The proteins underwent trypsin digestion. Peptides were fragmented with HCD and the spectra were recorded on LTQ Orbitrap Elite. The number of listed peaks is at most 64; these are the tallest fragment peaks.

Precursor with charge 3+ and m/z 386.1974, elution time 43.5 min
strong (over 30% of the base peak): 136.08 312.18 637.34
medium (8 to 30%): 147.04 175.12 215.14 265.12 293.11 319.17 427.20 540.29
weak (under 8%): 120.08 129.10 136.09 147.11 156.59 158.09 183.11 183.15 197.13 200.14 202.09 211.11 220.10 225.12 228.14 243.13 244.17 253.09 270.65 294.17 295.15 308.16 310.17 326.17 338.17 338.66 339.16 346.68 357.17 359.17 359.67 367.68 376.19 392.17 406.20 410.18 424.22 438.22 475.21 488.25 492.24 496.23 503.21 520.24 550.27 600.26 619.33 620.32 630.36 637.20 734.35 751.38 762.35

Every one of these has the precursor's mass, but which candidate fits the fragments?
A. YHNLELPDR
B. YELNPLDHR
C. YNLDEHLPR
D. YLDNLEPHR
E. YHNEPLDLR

B: YELNPLDHR. The b and y ion matches total 1 for A, 13 for B, 1 for C, 4 for D and 1 for E.

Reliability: firm, 99%
Annotated peaks: {"136.08": "imm. Y", "156.59": "y2++", "158.09": "y1-NH3", "175.12": "y1", "200.14": "int LN-CO", "215.14": "int EL-CO", "225.12": "int EL-H2O", "228.14": "int LN", "243.13": "int EL", "253.09": "int DH", "265.12": "a2", "270.65": "y4++", "293.11": "b2", "294.17": "y2-H2O", "295.15": "y2-NH3", "310.17": "y5-H2O++", "312.18": "y2", "319.17": "y5++", "326.17": "int PLD", "339.16": "int ELN-H2O", "357.17": "int ELN", "367.68": "y6-NH3++", "376.19": "y6++", "406.20": "b3", "410.18": "y3-NH3", "424.22": "y7-NH3++", "427.20": "y3", "488.25": "y8-H2O++", "503.21": "b4-NH3", "520.24": "b4", "540.29": "y4", "600.26": "b5-NH3", "619.33": "y5-H2O", "620.32": "y5-NH3", "637.34": "y5", "734.35": "y6-NH3", "751.38": "y6"}